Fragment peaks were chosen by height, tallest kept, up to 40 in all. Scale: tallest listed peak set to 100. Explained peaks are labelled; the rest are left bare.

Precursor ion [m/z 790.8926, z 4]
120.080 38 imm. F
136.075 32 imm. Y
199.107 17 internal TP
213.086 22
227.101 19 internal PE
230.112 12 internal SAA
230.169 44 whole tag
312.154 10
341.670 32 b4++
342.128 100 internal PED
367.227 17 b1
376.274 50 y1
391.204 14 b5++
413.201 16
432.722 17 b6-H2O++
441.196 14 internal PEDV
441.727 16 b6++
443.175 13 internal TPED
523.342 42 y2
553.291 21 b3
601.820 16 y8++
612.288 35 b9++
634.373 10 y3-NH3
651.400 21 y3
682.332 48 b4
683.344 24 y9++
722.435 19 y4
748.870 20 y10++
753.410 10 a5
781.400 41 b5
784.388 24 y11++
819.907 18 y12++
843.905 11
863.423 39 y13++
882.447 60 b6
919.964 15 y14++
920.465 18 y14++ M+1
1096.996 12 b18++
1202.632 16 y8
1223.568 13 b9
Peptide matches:
#1 [TMT6plex]-HGEEVTPEDVLSAAMYPDVFAQFK[TMT6plex] with a sodium ion in place of a proton (+21.982 Da) (unlocalised) [0.90]
Measured neutral mass: 3159.541 Da

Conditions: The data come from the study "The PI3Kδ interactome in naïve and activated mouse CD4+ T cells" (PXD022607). This sample is of Mus musculus origin. Sample conditions: material: CD4+ T cell blasts; extract: streptavidin affinity purification; mixed: p110δ-AviTag vs control pull-down, unstimulated vs TCR-stimulated. Digestion: trypsin. Precursors were fragmented using HCD; instrument: Q Exactive Plus.